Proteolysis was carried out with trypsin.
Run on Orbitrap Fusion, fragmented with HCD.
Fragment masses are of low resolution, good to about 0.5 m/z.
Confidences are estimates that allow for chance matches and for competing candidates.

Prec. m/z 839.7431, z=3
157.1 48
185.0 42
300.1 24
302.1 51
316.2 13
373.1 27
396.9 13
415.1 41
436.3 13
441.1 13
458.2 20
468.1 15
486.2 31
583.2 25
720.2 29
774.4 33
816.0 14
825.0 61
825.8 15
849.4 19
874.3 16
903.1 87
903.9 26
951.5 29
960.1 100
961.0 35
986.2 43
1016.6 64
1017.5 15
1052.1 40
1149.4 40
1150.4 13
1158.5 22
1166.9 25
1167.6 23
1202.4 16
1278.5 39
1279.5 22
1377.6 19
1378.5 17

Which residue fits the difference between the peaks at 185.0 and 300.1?
Gap: 115.1 | Match: aspartate (D) | Residue mass: 115.0

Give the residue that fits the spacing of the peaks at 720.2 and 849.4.
Measured gap 129.2 versus residue mass 129.0: a match to glutamate (E).

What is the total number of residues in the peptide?
Length: 22 residues.

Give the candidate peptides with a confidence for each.
LADDALNGVTGLVEYHEHFNRF
Reliability: 99%

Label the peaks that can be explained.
{"157.1": "a2", "185.0": "b2", "300.1": "b3", "415.1": "b4", "436.3": "y3", "458.2": "a5", "468.1": "b5-H2O", "486.2": "b5", "583.2": "y4", "720.2": "y5", "774.4": "y12²⁺", "816.0": "y13-H2O²⁺", "825.0": "y13²⁺", "849.4": "y6", "874.3": "y14²⁺", "903.1": "y15²⁺", "960.1": "y16²⁺", "986.2": "y7", "1016.6": "y17²⁺", "1052.1": "y18²⁺", "1149.4": "y8", "1150.4": "y8 isotope", "1158.5": "y20-NH3²⁺ or y20-H2O²⁺", "1166.9": "y20²⁺", "1202.4": "y21²⁺", "1278.5": "y9", "1279.5": "y9 isotope", "1377.6": "y10", "1378.5": "y10 isotope"}